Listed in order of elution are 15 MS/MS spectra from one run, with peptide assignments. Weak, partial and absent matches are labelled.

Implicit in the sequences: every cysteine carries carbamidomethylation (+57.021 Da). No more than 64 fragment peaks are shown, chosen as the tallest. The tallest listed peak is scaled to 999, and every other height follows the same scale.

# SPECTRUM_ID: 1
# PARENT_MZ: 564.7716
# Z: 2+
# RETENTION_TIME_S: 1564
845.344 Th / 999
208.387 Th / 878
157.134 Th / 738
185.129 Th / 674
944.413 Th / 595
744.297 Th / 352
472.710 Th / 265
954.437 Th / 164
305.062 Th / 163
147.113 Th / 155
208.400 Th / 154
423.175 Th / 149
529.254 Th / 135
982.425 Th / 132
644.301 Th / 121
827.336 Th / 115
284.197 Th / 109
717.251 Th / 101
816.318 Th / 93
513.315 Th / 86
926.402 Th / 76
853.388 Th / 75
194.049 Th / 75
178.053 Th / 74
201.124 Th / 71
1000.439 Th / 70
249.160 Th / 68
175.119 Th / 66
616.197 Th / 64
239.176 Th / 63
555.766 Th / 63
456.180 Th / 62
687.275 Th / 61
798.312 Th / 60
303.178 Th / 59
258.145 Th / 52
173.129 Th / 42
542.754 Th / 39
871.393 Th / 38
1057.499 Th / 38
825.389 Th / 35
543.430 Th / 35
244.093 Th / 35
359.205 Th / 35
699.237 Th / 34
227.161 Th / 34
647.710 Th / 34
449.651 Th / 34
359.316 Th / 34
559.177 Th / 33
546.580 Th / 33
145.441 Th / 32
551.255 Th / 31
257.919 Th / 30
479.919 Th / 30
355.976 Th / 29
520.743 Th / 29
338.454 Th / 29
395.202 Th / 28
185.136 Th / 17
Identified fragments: y1 147.113, a2 157.134, int. VT-CO 173.129, b2 185.129, int. VT 201.124, int. VTG 258.145, b3 284.197, y8++ 423.175, y9++ 472.710, y10-NH3++ 520.743, y10++ 529.254, parent-H2O++ 555.766, y6 687.275, y7 744.297, y8-H2O 827.336, y8 845.344, y9-H2O 926.402, y9 944.413, a10 954.437, b10 982.425, y10 1057.499
Shortlist:
1. ALVTGAGTCEK and a sodium ion in place of a proton (+21.982 Da), position not fixed by the fragments, probability 90%
Protein's organism: Mus musculus

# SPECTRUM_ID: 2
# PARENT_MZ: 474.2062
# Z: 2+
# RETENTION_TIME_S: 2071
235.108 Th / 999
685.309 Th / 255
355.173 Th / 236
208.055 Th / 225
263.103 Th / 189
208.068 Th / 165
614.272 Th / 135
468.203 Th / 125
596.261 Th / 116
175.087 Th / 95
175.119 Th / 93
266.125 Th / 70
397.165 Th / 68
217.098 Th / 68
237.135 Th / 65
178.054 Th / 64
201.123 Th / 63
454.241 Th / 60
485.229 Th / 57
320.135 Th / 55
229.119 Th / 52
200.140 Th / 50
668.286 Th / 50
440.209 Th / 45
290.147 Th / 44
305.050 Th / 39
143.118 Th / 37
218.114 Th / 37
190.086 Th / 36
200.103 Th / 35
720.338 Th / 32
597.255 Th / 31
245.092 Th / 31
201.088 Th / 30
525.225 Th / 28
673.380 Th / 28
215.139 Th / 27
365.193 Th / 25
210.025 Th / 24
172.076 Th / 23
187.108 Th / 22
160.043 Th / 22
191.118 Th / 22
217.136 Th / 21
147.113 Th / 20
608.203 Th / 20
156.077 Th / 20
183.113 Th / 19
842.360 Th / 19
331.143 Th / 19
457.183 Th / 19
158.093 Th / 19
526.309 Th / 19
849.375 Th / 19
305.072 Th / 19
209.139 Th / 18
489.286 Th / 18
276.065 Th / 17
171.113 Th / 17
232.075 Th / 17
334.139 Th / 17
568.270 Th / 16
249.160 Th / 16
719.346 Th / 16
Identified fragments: y2-H2O 200.103, y2-NH3 201.088, int. VH-CO 209.139, y2 218.114, int. AC 232.075, a2 235.108, int. VH 237.135, b2-H2O 245.092, b2 263.103, int. HQ 266.125, int. ACV 331.143, b3 334.139, y3 355.173, int. VHQ 365.193, int. CVH 397.165, y4 454.241, int. ACVH 468.203, int. CVHQ 525.225, y5 614.272, y6-NH3 668.286, y6 685.309
Shortlist:
1. DFACVHQA, probability 99%
Elemental formula: C40H58N12O13S
Calculated mass: 946.3967 Da
Protein's organism: Mus musculus

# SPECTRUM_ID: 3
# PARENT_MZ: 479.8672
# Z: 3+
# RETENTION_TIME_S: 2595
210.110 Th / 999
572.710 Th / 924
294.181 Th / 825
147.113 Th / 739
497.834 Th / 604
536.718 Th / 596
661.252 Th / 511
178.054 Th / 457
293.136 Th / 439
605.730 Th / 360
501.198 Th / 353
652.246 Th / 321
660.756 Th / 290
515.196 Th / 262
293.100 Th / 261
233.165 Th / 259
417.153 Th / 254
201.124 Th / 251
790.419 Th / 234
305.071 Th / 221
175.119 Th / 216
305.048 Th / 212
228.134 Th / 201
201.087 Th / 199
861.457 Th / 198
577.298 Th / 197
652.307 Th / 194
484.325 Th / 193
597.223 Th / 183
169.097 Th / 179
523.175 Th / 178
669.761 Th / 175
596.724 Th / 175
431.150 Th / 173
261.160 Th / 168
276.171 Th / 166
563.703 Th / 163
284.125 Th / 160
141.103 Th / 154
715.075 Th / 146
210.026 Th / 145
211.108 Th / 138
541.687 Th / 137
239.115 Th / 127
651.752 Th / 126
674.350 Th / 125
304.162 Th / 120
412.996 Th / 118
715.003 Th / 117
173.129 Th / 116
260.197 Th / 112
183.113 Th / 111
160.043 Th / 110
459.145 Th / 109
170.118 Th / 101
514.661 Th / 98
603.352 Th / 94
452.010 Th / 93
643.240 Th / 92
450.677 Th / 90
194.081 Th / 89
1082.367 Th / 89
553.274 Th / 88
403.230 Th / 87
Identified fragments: y1 147.113, b2-NH3 211.108, b2 228.134, y2-H2O 276.171, int. PAD 284.125, y2 294.181, y8-H2O++ 450.677, y9-H2O++ 515.196, y5 577.298, y10-H2O++ 596.724, y10-NH3++ 597.223, y10++ 605.730, y11-H2O++ 660.756, y11-NH3++ 661.252, y11++ 669.761
Shortlist:
1. VQYESSEPADFK + a calcium ion in place of two protons (+37.947 Da) (site open), probability 40%
2. anything else, probability 60%

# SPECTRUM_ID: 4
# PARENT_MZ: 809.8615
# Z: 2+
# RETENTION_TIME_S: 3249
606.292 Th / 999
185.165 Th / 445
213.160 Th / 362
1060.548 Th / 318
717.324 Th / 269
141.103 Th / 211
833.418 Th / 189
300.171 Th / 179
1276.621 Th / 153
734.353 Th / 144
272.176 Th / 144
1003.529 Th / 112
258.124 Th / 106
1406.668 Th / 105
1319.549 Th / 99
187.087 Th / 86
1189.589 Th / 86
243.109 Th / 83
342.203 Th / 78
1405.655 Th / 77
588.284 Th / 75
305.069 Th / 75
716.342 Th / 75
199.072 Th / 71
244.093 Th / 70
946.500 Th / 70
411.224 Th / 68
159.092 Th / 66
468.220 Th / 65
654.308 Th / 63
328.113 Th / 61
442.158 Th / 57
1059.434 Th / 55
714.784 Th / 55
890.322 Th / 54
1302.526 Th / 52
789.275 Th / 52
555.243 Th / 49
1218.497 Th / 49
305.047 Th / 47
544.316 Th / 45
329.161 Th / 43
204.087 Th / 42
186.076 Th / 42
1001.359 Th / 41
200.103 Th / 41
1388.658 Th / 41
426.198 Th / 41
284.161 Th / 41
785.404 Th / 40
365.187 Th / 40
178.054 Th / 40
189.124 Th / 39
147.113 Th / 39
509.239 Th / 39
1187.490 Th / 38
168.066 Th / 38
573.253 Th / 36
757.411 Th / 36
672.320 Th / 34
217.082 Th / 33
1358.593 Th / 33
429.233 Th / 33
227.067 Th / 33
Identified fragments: immonium W 159.092, y2-H2O 243.109, y2-NH3 244.093, a2 272.176, b2 300.171, y6 789.275, y7 890.322, y8-NH3 1001.359, y10 1218.497, y11-NH3 1302.526, y11 1319.549, b11 1358.593
Shortlist:
1. LWTSLQTHCCAQN, probability 85%
2. anything else, probability 15%
Elemental formula: C67H103N21O22S2
Calculated mass: 1617.7028 Da
Protein's organism: Mus musculus

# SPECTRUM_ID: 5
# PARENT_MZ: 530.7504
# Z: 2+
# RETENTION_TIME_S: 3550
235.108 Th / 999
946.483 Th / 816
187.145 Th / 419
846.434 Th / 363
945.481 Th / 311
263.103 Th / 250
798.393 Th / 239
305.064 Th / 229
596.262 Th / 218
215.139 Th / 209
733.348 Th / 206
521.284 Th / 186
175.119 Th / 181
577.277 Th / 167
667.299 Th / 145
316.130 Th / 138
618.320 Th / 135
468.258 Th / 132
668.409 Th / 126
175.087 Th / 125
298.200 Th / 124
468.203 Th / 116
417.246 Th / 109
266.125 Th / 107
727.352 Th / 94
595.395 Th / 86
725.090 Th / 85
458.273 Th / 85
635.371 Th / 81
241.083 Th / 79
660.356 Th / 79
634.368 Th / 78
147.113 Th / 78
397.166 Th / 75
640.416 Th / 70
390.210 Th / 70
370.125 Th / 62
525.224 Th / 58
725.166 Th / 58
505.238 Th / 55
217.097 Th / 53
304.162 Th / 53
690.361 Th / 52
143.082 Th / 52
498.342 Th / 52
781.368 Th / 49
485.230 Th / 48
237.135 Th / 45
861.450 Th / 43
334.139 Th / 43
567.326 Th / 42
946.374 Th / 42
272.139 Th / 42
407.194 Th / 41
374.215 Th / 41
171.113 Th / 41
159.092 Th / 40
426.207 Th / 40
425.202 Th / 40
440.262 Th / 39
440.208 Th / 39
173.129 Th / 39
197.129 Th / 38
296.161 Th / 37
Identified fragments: a2 235.108, b2 263.103, b3-H2O 316.130, b3 334.139, int. CVH 397.166, int. ACVH 468.203, y4 468.258, int. CVHQ 525.224, y5 567.326, y6 727.352, y7-NH3 781.368, y7 798.393
Shortlist:
1. DFACVHQAL, probability 70%
2. anything else, probability 30%

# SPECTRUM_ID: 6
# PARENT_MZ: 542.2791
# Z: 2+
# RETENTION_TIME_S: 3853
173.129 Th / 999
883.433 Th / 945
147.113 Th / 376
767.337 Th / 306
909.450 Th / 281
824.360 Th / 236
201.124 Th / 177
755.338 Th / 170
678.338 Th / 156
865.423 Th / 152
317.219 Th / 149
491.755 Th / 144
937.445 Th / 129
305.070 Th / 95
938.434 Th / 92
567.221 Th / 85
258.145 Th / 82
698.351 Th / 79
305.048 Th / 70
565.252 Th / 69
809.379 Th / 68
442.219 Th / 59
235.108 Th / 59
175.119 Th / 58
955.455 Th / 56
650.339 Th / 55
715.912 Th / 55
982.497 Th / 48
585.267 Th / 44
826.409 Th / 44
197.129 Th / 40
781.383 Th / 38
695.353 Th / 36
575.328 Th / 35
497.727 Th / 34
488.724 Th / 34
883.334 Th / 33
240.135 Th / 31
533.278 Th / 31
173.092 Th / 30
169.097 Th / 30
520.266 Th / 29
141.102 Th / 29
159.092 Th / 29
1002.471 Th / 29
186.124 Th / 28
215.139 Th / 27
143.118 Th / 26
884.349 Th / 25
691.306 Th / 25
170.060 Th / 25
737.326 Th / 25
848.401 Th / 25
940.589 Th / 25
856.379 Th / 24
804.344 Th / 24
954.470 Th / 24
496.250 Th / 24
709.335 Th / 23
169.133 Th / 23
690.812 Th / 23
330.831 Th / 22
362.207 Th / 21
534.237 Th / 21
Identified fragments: y1 147.113, a2 173.129, b2 201.124, b3-H2O 240.135, b3 258.145, y3 317.219, y8++ 442.219, y9++ 491.755, parent-H2O++ 533.278, y5 585.267, y6 698.351, b7 767.337, y7-NH3 809.379, b8 824.360, y7 826.409, y8-H2O 865.423, y8 883.433, a9 909.450, b9 937.445, y9 982.497
Shortlist:
1. TVGQLMDGLK and a sodium ion in place of a proton (+21.982 Da), position not fixed by the fragments, probability 90%
Protein's organism: Mus musculus

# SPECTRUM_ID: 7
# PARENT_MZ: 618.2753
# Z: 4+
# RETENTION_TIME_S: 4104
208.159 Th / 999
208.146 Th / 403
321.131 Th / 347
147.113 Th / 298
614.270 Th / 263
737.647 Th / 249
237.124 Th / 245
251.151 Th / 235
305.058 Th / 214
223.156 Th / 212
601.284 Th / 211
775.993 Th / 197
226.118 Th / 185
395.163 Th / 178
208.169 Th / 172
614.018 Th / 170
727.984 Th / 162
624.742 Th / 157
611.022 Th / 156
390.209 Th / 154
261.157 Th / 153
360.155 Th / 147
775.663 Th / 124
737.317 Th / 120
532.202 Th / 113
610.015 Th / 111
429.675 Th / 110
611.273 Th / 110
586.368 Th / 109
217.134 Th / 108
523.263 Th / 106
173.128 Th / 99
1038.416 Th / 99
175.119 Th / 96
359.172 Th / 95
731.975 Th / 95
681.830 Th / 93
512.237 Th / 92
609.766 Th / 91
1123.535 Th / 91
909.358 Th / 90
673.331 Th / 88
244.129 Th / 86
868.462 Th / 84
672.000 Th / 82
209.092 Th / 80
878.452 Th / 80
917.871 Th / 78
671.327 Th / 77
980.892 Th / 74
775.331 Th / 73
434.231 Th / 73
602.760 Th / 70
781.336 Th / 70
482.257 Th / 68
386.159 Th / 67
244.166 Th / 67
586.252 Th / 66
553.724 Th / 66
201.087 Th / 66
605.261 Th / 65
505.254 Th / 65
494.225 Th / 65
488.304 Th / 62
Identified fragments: y1 147.113, a2 223.156, y2-NH3 244.129, b2 251.151, y2 261.157, b7-H2O++ 386.159, b7++ 395.163, b5-H2O 505.254, b5 523.263, b9++ 532.202, parent-NH3++++ 614.018, parent-NH3++++ 13C 614.270, b11++ 624.742, y5 673.331, b18+++ 737.317, b18+++ 13C 737.647, b19+++ 775.331, b19+++ 13C 775.663, b19+++ 13C2 775.993, y14-NH3++ 909.358, y14++ 917.871, y8 1123.535
Shortlist:
1. HLGQSLDCNANVYMRPWENK and a calcium ion in place of two protons (+37.947 Da), position not fixed by the fragments, probability 90%

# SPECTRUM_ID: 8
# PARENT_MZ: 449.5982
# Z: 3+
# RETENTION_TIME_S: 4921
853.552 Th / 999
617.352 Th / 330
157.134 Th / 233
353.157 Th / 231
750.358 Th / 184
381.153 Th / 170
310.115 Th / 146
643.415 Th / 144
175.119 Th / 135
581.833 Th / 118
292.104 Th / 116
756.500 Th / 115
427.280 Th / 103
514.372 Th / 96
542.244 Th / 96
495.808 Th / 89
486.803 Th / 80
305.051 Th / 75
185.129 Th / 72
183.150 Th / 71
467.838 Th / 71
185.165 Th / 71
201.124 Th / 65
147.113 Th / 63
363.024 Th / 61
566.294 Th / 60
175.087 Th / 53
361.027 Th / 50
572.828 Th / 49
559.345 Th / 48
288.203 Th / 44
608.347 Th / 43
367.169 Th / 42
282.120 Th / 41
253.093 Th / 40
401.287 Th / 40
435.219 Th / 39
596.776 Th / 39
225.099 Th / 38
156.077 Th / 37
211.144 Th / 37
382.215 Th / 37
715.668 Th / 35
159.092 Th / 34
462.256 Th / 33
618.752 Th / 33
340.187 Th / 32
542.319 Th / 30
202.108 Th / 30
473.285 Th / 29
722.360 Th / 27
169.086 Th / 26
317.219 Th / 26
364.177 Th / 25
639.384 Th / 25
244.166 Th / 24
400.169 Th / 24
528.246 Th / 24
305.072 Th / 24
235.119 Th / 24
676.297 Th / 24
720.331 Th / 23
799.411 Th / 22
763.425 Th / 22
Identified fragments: a2 157.134, y1 175.119, int. PI-CO 183.150, b2 185.129, int. PI 211.144, int. DH-CO 225.099, int. HP 235.119, int. DH 253.093, y2 288.203, int. GDH 310.115, int. PIE 340.187, int. AGDH 381.153, y3 401.287, y7++ 427.280, y8-H2O++ 486.803, y8++ 495.808, y4 514.372, y10-H2O++ 572.828, y10++ 581.833, y11-H2O++ 608.347, y11++ 617.352, y5 643.415, y6 756.500, y7 853.552
Shortlist:
1. LAGDHPIELLLR, probability 99%
Elemental formula: C61H103N17O17
Calculated mass: 1345.7718 Da
Protein's organism: Mus musculus

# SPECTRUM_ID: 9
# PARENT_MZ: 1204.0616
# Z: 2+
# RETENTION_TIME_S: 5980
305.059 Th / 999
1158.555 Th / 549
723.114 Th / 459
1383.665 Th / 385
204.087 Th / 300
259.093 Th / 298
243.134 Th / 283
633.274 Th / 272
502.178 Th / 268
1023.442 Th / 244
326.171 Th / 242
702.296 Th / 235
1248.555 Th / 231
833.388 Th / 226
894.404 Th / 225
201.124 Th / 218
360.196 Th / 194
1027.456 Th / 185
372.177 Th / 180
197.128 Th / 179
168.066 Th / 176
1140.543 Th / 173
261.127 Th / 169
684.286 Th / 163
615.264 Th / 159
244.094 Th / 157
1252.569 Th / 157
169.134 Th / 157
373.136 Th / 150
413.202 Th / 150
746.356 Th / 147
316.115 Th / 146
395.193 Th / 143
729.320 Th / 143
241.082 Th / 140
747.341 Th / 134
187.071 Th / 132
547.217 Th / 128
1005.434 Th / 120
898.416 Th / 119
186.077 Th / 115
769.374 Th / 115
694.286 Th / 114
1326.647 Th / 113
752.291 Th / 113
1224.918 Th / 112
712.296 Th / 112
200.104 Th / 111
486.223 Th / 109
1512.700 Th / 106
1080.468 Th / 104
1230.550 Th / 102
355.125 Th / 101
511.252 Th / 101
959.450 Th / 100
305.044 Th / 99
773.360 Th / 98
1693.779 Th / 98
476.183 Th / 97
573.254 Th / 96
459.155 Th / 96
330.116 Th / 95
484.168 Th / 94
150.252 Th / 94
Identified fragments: b2 201.124, y2-H2O 243.134, int. GGE 244.094, int. GEE 316.115, int. PVE 326.171, y3-H2O 372.177, int. GGEE 373.136, int. PVES 413.202, int. AQEM(+15.99) 476.183, b5-H2O 511.252, y6-H2O 615.264, y6 633.274, b7-H2O 729.320, y7 746.356, b7 747.341, y8 833.388, b8 894.404, b9-CH4SO 959.450, b9-H2O 1005.434, b9 1023.442, b10 1080.468, y11-H2O 1140.543, y11 1158.555, b12-H2O 1230.550, b12 1248.555, y13 1326.647, y14 1383.665, y15 1512.700
Shortlist:
1. SLAQEM(+15.99)AFEGPAPVESLGGEEEI via the M+1 peak, probability 90%
Elemental formula: C103H160N24O40S
Calculated mass: 2405.0944 Da
Protein's organism: Mus musculus

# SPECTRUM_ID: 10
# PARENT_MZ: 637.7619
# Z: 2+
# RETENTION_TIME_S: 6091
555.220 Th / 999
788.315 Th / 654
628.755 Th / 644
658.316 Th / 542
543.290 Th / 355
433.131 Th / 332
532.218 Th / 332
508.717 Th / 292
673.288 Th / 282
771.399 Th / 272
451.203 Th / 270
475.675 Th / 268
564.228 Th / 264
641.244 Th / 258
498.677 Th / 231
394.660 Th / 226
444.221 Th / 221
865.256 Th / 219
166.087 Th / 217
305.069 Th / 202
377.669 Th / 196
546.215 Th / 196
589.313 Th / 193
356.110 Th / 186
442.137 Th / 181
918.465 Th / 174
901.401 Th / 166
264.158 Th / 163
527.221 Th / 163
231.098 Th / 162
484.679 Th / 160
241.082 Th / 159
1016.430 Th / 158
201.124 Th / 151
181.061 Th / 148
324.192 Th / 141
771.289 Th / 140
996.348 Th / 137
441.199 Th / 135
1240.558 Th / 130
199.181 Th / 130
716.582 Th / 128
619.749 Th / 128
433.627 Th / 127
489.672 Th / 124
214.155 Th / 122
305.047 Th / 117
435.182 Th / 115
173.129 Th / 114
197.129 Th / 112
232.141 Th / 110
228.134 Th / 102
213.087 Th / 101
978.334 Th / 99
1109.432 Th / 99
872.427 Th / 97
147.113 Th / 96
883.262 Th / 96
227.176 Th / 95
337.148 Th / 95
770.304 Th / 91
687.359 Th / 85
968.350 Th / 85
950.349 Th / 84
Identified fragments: y1 166.087, a2 231.098, b2-H2O 241.082, b3-H2O 356.110, parent-H2O++ 628.755, y5 673.288, y6-H2O 770.304, y6-NH3 771.289, y6 788.315, b7-H2O 865.256, b7 883.262, y7 901.401, a8 968.350, b8-H2O 978.334, b8 996.348, y8 1016.430, b9 1109.432
Shortlist:
1. EEDIDENLLF + a calcium ion in place of two protons (+37.947 Da) (site open), probability 90%
Protein's organism: Mus musculus

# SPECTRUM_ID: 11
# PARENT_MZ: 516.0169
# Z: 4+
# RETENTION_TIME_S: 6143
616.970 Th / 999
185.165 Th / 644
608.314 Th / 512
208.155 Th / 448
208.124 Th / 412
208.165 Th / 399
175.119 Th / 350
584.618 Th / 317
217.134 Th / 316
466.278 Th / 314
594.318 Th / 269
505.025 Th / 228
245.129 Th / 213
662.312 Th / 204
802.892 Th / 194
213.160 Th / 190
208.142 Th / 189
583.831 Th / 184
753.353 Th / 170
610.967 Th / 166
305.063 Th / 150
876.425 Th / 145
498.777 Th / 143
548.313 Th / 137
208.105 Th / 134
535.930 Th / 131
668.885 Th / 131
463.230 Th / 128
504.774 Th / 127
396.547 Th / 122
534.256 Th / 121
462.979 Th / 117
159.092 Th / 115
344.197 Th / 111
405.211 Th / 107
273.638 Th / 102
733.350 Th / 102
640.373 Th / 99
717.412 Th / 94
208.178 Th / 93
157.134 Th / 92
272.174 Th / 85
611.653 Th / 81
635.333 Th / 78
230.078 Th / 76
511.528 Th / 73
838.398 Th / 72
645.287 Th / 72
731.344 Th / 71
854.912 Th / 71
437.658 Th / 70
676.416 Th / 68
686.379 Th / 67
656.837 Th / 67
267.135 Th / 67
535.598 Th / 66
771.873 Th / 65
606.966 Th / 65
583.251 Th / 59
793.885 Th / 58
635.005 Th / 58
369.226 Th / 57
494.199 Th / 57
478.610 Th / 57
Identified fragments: -
Shortlist: no reliable match

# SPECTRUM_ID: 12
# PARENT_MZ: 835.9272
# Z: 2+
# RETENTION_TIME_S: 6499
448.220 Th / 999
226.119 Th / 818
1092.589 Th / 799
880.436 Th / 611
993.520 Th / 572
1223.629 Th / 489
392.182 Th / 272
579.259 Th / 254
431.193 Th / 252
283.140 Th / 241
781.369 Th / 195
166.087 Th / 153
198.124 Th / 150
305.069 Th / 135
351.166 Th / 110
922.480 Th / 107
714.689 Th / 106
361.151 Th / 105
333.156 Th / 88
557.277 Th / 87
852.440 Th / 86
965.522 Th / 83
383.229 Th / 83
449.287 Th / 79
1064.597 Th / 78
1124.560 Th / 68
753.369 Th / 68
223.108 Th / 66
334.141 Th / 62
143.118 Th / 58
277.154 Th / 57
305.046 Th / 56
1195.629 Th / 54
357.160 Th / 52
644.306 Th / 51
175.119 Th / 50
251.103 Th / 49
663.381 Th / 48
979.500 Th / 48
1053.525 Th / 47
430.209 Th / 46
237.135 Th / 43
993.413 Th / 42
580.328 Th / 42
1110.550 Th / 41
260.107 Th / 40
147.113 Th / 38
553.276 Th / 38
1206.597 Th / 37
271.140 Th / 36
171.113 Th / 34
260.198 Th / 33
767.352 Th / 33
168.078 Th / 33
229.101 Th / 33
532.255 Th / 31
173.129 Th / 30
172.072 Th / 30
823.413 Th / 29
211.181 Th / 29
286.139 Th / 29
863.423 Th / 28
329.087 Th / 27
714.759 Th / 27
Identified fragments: a2 143.118, y1 166.087, b2 171.113, int. PQ-CO 198.124, y2 223.108, int. PQ 226.119, int. MP 229.101, int. VH 237.135, int. MQ 260.107, int. PQG 283.140, y3-H2O 333.156, y3-NH3 334.141, y3 351.166, int. MPQ 357.160, b4 430.209, y4-NH3 431.193, y4 448.220, int. VHVL 449.287, y5 579.259, b6 644.306, a7 753.369, b7 781.369, a8 852.440, b8 880.436, a9 965.522, b9 993.520, a10 1064.597, b10 1092.589, a11 1195.629, b11-NH3 1206.597, b11 1223.629
Shortlist:
1. GIMQDVHVLVMPQGF, probability 99%
Elemental formula: C75H119N19O20S2
Calculated mass: 1669.8320 Da
Protein's organism: Mus musculus

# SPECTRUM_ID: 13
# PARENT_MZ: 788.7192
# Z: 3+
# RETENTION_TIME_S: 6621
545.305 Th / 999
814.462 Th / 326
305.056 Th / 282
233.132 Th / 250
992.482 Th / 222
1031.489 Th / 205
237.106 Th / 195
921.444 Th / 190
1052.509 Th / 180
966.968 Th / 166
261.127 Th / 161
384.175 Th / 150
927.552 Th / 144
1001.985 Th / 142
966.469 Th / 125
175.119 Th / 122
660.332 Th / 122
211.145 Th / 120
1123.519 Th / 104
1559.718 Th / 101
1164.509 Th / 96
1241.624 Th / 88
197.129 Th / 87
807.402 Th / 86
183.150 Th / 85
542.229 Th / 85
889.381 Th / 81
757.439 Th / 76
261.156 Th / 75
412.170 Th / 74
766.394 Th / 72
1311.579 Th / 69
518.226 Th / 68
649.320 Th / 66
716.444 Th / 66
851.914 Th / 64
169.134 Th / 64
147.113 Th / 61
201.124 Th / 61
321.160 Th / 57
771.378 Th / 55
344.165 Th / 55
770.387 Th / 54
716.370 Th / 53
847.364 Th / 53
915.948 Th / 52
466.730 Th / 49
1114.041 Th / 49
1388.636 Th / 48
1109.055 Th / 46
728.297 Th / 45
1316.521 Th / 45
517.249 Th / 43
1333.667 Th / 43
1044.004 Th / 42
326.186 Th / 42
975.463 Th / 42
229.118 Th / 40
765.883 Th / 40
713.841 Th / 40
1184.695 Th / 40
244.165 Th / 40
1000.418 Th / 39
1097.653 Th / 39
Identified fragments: -
Shortlist: none found

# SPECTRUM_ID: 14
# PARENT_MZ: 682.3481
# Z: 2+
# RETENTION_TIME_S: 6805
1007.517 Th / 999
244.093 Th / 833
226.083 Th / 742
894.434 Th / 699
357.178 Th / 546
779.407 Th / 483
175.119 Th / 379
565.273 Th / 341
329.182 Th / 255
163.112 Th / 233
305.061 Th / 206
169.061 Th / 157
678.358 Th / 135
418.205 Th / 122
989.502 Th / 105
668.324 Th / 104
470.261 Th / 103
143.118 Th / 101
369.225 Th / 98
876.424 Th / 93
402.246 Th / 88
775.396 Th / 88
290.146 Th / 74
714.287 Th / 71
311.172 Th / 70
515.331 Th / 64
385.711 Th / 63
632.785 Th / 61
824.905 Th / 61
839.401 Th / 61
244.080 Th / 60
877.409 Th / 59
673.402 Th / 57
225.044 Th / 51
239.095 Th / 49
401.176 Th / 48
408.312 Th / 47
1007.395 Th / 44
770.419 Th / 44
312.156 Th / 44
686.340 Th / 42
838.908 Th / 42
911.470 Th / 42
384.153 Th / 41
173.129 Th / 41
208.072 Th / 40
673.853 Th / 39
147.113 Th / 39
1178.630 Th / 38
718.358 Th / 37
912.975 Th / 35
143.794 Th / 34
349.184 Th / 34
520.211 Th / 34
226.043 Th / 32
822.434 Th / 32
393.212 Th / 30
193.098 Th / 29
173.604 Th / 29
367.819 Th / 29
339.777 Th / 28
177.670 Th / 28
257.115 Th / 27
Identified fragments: b2-H2O 169.061, y1 175.119, b3-H2O 226.083, b3 244.093, y2 290.146, a4 329.182, b4 357.178, y3-NH3 401.176, y3 418.205, b5 470.261, y4 565.273, b7-H2O 668.324, y5 678.358, b7 686.340, y6 779.407, y7-H2O 876.424, y7-NH3 877.409, y7 894.434, y8-H2O 989.502, y8 1007.517
Shortlist:
1. (+27.99)-ASGIIDTLFQDR, probability 90%
Elemental formula: C59H94N16O21
Calculated mass: 1362.6779 Da
Protein's organism: Mus musculus

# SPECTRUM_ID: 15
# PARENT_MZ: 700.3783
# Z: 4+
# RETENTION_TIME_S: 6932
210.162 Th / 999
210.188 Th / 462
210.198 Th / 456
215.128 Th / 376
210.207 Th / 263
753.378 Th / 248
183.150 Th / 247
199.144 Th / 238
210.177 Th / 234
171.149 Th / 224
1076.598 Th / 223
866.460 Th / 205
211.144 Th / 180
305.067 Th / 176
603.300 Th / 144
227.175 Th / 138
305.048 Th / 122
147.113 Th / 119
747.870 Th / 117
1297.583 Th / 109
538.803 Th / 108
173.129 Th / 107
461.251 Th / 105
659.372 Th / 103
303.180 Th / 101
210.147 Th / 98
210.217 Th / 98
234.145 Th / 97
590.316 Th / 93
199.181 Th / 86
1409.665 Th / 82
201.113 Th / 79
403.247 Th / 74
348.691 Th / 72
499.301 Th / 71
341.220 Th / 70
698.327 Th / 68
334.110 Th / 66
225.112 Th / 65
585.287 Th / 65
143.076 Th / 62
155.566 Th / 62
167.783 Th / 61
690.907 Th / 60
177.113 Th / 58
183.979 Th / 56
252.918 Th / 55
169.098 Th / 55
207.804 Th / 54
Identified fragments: y1 147.113, a2 171.149, b2 199.144, y2 234.145, y9++ 538.803, y5 590.316, b13++ 747.870, y6 753.378, y7 866.460, y9 1076.598
Shortlist:
1. VVSLDENFHPLNELIPLLYIQDSK via the M+2 peak, probability 90%
Elemental formula: C129H202N30O39
Calculated mass: 2795.4745 Da
Protein's organism: Mus musculus

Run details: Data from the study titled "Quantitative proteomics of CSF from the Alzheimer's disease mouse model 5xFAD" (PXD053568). This one is from Mus musculus. Experimental condition: material: cerebrospinal fluid. The proteins underwent trypsin digestion. The instrument in this experiment was Q Exactive HF; ions were fragmented by HCD.